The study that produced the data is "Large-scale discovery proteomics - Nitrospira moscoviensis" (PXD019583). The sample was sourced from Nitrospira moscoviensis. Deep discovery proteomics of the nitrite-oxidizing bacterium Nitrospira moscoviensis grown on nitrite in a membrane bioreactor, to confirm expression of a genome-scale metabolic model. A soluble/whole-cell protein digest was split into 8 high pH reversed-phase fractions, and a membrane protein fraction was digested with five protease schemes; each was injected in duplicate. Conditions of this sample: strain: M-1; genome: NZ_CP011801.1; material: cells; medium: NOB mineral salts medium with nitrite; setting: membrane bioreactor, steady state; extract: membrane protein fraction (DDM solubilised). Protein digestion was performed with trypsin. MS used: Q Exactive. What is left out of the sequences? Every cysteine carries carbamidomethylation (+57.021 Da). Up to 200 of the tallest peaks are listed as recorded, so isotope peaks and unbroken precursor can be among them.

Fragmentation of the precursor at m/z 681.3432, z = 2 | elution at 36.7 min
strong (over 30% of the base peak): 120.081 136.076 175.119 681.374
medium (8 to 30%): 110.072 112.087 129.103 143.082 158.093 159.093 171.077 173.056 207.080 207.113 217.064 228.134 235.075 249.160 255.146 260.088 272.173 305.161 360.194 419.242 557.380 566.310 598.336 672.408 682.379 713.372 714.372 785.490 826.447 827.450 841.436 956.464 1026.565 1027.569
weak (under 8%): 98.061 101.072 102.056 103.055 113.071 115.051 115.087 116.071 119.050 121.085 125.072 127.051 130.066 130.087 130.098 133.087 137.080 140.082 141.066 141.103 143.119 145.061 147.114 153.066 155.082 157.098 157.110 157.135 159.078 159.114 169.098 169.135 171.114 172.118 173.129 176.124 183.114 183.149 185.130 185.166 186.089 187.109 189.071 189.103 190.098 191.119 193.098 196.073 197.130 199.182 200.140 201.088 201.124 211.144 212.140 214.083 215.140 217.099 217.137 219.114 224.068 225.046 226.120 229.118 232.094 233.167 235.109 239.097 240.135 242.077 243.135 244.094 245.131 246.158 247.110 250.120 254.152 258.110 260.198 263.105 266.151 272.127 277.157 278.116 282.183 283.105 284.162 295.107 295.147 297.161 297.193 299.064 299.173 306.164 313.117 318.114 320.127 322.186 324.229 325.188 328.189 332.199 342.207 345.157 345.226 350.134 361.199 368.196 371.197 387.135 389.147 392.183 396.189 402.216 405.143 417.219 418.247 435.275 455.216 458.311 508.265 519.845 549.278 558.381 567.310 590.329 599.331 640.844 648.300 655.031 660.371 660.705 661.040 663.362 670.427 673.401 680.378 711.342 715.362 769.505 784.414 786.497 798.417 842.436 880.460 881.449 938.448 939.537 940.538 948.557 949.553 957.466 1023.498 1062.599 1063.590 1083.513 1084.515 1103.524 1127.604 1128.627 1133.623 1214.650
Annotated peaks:
immonium R-NH3: 112.087
immonium F: 120.081
immonium F isotope: 121.085
immonium Y: 136.076
immonium Y isotope: 137.080
y1-H2O: 157.110
y1-NH3: 158.093
b2-CH4SO: 171.077
int SI-CO: 173.129
y1: 175.119
y1 isotope: 176.124
int SI-H2O: 183.114
int SI: 201.124
a2: 207.080
b2-H2O: 217.064
int ID: 229.118
b2: 235.075
int YI-CO: 249.160
b3-CH4SO: 272.127
int YI: 277.157
y2-NH3: 305.161
y2-NH3 isotope: 306.164
b3-H2O: 318.114
y2: 322.186
int IDY: 392.183
b4-H2O: 405.143
y3-NH3: 418.247
y3: 435.275
y4: 598.336
y5: 713.372
y5 isotope: 714.372
y6: 826.447
y6 isotope: 827.450
y7: 939.537
y7 isotope: 940.538
y8: 1026.565
y8 isotope: 1027.569
y9: 1127.604
y10: 1214.650
Best match: M(ox)STSIIDYIFR
Chance of being right: 0.99
Also possible: none in contention
Molecular formula: C61H96N14O19S
Calculated mass: 1360.6697 Da
Share of listed intensity explained: 36%
Bonds covered: 10 of 10
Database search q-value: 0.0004
Protein match: Vitamin B12-dependent ribonucleotide reductase (nrdJ, A0A0K2GCN6)
Residues: 1037-1047
Probable co-eluting peptide: DGSFDGAFFFPR/2 at m/z 681.81, with b2 173.056, b3 260.088, y2 272.173, y3 419.242, y4 566.310, y6 784.414, y7 841.436, y8 956.464